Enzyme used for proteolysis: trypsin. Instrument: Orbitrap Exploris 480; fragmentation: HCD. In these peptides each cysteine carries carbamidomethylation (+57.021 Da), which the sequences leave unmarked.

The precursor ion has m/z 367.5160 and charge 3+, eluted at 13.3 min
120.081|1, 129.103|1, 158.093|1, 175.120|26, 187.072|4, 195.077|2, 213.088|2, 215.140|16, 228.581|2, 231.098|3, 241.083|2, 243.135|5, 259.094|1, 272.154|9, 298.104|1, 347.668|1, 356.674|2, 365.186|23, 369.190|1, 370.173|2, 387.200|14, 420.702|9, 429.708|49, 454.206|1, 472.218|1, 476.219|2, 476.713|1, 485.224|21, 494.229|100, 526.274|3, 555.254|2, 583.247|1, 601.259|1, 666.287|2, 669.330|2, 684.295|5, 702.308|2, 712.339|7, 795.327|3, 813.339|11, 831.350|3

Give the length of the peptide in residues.
Peptide length = 9 residues.

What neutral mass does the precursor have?
Subtract 1.00728 from the m/z and multiply the result by 3: 1099.526 Da.

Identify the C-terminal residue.
That is arginine (R).

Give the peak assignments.
y1 175.12
y3 387.20
y4^2 272.15
y6^2 365.19
y7^2 429.71
y8^2 494.23
b2 243.14
y1-NH3 158.09
y3-H2O 369.19
y3-NH3 370.17
y4-NH3 526.27
y6-NH3 712.34
y6-NH3^2 356.67
y7-H2O^2 420.70
y8-H2O^2 485.22
a2 215.14
int(EG) 187.07
int(PD) 213.09
int(EE-CO) 231.10
int(EE-H2O) 241.08
int(EE) 259.09
int(EGER) 472.22

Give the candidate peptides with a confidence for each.
1. IEEGERPDR, probability 99%

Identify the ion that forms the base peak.
m/z 494.229 is due to y8^2, that is, the last 8 residues (EEGERPDR), charge 2+.